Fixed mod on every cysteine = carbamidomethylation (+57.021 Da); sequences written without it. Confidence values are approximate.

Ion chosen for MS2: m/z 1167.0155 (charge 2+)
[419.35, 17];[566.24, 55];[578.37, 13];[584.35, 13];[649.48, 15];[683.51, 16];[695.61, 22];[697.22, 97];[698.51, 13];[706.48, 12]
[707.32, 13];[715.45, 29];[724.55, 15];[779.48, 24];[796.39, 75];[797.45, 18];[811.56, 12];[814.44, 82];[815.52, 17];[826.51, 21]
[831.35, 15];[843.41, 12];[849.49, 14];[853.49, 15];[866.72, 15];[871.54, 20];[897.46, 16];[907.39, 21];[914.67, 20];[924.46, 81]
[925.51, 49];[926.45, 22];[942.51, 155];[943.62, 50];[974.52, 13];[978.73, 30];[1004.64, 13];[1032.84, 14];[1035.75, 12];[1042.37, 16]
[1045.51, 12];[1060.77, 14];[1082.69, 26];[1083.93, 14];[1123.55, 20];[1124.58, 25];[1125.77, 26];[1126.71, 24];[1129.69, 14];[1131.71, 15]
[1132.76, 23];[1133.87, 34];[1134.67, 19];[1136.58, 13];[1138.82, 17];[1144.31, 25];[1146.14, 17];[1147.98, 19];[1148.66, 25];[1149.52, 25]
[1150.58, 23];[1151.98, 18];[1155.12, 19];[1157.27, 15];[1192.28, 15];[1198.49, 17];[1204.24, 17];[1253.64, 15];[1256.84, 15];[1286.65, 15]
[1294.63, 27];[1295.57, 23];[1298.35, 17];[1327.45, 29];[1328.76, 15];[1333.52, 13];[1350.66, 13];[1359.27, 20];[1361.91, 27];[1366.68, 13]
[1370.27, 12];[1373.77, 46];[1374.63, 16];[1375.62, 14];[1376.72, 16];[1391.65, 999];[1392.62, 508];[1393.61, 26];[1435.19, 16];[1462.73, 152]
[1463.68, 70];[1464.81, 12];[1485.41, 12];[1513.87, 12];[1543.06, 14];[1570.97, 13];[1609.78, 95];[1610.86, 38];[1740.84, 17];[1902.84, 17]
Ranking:
  FMVQSMFAPPDTSDM[Oxidation]EAVWK | confident
Elemental formula: C104H153N23O32S3 | Error: -2.1 ppm | Cleavages seen: 7 of 19 | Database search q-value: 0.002 | Protein: Vesicle-associated membrane protein-associated protein B (Vapb, Q9QY76) | Protein positions: 88-107 | Organism: Mus musculus | Neutral mass: 2332.016 Da | Order not shown by the fragments: F1-V3, Q4-M6, P10-D11, T12-D14, M15-K20
Fragment assignments:
779.48	y(6)
796.39	y(14)-H2O²⁺
924.46	b(8)-H2O
942.51	b(8)
943.62	b(8) 13C
978.73	y(17)²⁺
1082.69	y(9)
1294.63	y(11)
1295.57	y(11) 13C
1373.77	y(12)-H2O
1391.65	y(12)
1392.62	y(12) 13C
1462.73	y(13)
1463.68	y(13) 13C
1609.78	y(14)
1610.86	y(14) 13C

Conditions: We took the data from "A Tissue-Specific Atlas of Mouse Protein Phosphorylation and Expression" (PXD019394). The sample analysed here came from Mus musculus. The sample: run type: fraction series; material: brain; extract: whole proteome, in-gel tryptic digest; fraction: 10. Protease for the digest: trypsin. Precursors were fragmented using CID; instrument: LTQ Orbitrap. Expect fragment mass errors of up to 0.5 m/z.